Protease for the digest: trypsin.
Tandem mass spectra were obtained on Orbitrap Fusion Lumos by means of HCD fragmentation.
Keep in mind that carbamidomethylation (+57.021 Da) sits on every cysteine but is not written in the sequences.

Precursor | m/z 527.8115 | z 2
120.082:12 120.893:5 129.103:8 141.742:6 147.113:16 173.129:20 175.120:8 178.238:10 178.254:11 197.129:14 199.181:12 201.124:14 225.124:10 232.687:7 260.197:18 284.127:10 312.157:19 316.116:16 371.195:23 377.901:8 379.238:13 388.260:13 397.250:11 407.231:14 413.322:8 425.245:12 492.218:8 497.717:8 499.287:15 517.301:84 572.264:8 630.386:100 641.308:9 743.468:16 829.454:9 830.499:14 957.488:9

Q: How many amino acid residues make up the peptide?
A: Its length is 9 residues.

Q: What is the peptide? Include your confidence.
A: [Gln->pyro-Glu]-QLSLIEQLK
How sure: confident

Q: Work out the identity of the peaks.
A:
y1-H2O	129.103
y1	147.113
internal LS-CO	173.129
a2	197.129
internal LS	201.124
b2	225.124
y2	260.197
b3	312.157
internal IEQ	371.195
y3	388.260
a4	397.250
b4-H2O	407.231
b4	425.245
y4-H2O	499.287
y4	517.301
y5	630.386
y6	743.468
y7	830.499

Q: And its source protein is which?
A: FH2 domain-containing protein (CELE_Y55F3AM.13, Q9N362), residues 56 to 64.

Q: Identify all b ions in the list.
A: b2, b3 and b4.

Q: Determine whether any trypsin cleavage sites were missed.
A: No.

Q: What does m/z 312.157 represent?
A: m/z 312.157, ion b3, the first 3 residues (QLS), charge 1+.